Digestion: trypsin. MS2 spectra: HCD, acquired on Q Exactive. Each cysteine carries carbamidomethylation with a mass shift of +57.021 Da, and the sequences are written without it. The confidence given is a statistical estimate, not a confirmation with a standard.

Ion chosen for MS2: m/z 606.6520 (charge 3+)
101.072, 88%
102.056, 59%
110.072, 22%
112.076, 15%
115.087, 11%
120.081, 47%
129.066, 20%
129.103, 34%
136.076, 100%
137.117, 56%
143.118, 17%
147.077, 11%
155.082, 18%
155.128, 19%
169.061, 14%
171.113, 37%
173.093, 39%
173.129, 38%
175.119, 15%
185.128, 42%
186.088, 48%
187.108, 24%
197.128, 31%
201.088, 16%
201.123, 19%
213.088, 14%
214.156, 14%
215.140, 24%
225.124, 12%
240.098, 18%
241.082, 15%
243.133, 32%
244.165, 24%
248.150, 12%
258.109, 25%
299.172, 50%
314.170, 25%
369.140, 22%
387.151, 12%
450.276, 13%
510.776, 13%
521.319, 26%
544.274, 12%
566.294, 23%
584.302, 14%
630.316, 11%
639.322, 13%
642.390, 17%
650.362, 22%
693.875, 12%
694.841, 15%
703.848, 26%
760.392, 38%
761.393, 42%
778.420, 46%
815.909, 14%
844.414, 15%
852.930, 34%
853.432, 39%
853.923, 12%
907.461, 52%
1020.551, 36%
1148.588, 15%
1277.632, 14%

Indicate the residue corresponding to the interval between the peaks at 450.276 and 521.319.
The gap amounts to 71.043; the matching residue is alanine (A) at residue mass 71.037.

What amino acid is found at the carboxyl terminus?
Arginine, R.

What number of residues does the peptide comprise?
15 residues in total.

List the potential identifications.
IGQLEEQLEQEAK[Label:13C(6)15N(2)]ER[Label:13C(6)15N(4)]
Estimated confidence: very high
Competing matches: n/a

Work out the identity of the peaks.
imm Q 101.07
imm E 102.06
a(2) 143.12
b(2) 171.11
y(1) 185.13
b(3) 299.17
y(2) 314.17
internal EEQ-H2O 369.14
internal EEQ 387.15
y(3) 450.28
y(8)²⁺ 510.78
y(4) 521.32
y(9)-NH3²⁺ 566.29
y(10)-H2O²⁺ 630.32
y(10)²⁺ 639.32
y(5) 650.36
y(11)-H2O²⁺ 694.84
y(11)²⁺ 703.85
y(12)²⁺ 760.39
y(6)-NH3 761.39
y(6) 778.42
y(13)-NH3²⁺ 815.91
y(14)-NH3²⁺ 844.41
y(14)²⁺ 852.93
y(14)²⁺ isotope 853.43
y(7) 907.46
y(8) 1020.55

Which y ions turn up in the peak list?
y1, y2, y3, y4, y5, y6, y7, y8, y10, y11, y12 and y14.

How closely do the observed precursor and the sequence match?
The deviation from the calculated m/z of 606.6501 is +3.1 ppm.

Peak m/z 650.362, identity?
It is y(5) at m/z 650.362: the last 5 residues (EAKER), charge 1+.

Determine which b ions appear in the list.
b2 and b3.